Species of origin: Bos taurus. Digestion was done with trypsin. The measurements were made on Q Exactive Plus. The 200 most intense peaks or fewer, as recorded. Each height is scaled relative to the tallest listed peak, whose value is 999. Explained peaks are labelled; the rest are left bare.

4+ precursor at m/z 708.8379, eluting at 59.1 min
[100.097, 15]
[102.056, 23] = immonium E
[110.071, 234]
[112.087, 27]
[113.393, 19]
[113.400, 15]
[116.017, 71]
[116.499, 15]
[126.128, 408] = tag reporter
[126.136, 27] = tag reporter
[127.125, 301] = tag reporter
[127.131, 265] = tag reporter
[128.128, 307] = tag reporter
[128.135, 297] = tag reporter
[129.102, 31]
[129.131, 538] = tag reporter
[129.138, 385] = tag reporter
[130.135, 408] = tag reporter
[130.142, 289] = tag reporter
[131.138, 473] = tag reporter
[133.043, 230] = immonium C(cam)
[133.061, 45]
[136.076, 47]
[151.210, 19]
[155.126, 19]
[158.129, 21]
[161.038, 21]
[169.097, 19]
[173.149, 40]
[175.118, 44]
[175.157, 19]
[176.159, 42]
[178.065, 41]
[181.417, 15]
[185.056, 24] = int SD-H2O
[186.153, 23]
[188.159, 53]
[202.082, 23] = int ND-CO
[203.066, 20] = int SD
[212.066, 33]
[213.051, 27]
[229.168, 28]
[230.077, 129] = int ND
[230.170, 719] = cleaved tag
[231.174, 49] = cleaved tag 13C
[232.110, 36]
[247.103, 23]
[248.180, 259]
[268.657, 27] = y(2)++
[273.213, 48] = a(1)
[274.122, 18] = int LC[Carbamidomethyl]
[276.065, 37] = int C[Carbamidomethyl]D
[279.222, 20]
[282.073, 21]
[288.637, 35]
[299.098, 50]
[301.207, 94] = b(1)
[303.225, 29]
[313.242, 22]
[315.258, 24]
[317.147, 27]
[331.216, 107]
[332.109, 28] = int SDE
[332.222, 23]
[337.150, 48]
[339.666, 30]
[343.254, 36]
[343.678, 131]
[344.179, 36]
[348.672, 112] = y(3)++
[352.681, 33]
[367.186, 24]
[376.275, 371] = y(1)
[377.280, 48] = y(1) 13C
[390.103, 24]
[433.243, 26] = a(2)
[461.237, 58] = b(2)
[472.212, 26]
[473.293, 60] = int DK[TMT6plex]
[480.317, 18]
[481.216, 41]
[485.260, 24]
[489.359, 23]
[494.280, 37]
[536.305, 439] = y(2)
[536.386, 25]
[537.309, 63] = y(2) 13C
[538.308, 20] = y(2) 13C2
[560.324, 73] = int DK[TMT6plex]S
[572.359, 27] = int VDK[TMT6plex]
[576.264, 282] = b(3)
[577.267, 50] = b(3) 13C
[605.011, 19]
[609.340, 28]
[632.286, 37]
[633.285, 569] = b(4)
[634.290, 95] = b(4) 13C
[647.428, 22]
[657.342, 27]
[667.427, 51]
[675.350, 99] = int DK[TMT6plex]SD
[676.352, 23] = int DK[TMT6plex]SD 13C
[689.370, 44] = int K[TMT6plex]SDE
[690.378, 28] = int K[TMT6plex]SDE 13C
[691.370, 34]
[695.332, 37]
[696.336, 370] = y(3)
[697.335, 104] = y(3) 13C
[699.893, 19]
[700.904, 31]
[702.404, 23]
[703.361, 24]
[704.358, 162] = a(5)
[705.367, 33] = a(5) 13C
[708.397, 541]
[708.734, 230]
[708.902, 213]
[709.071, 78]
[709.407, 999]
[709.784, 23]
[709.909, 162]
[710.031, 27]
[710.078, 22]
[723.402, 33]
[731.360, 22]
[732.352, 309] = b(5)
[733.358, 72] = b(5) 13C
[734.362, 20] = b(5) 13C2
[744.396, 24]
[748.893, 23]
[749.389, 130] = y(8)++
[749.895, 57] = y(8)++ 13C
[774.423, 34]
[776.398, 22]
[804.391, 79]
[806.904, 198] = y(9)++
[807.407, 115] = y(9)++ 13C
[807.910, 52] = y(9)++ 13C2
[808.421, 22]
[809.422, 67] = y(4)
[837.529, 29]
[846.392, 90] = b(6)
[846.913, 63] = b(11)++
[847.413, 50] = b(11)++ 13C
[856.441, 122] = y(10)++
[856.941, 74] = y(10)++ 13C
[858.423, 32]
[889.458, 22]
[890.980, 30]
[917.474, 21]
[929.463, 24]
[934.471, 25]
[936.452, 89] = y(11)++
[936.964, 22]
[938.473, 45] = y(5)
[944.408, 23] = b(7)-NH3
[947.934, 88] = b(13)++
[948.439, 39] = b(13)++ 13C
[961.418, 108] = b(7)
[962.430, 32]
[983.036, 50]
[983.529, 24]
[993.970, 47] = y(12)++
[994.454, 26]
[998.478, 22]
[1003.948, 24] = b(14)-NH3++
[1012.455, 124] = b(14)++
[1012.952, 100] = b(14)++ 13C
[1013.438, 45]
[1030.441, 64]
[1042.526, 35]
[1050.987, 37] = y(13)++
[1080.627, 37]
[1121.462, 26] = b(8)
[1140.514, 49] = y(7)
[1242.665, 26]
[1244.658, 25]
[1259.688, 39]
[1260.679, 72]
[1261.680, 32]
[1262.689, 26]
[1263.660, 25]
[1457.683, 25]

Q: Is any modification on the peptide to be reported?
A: Yes. The peptide carries the following: a TMT 6/10/11-plex tag on the N-terminus, carbamidomethylation on C2, carbamidomethylation on C8, a TMT 6/10/11-plex tag on K11, carbamidomethylation on C16, carbamidomethylation on C17 and a TMT 6/10/11-plex tag on K18.

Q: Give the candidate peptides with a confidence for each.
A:
1. [TMT6plex]-AC[Carbamidomethyl]DGVNDC[Carbamidomethyl]VDK[TMT6plex]SDELC[Carbamidomethyl]C[Carbamidomethyl]K[TMT6plex] 0.99

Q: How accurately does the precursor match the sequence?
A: The computed m/z is 708.8364; the error is therefore +2.1 ppm.

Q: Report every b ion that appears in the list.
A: b1, b2, b3, b4, b5, b6, b7, b8, b11, b13 and b14.

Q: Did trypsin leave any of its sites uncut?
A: Number missed: 1, directly after K11.